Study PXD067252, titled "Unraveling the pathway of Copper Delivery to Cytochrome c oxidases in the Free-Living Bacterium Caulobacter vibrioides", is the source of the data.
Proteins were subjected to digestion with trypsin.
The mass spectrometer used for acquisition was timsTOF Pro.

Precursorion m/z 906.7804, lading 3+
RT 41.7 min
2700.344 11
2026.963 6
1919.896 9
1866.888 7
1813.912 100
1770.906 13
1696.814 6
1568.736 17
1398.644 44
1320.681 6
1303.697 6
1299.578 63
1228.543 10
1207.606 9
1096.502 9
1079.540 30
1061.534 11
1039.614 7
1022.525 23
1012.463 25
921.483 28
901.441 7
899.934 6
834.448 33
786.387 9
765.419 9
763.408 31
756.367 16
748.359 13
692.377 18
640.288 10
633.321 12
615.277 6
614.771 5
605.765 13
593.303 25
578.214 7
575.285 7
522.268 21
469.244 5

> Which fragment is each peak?
- 522.268: y5
- 593.303: y6
- 633.321: b6
- 692.377: y7
- 748.359: b7
- 763.408: y8
- 834.448: y9
- 921.483: y10
- 1012.463: b9
- 1022.525: y11
- 1061.534: y12-H2O
- 1079.540: y12
- 1207.606: y14
- 1228.543: b11
- 1299.578: b12
- 1320.681: y15
- 1398.644: b13
- 1568.736: b15
- 1696.814: b17
- 1866.888: b19-H2O
- 2026.963: b21

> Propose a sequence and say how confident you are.
  LPTTGYDTYTDAVLGAGTSAAVANGFGK (prob. 98%)

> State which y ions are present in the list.
y5, y6, y7, y8, y9, y10, y11, y12, y14 and y15.

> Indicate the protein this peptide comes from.
TonB-dependent receptor (CCNA_03574, A0A0H3CDQ6), residues 416 to 443.

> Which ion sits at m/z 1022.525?
That peak, m/z 1022.525, is y11: the last 11 residues (TSAAVANGFGK), charge 1+.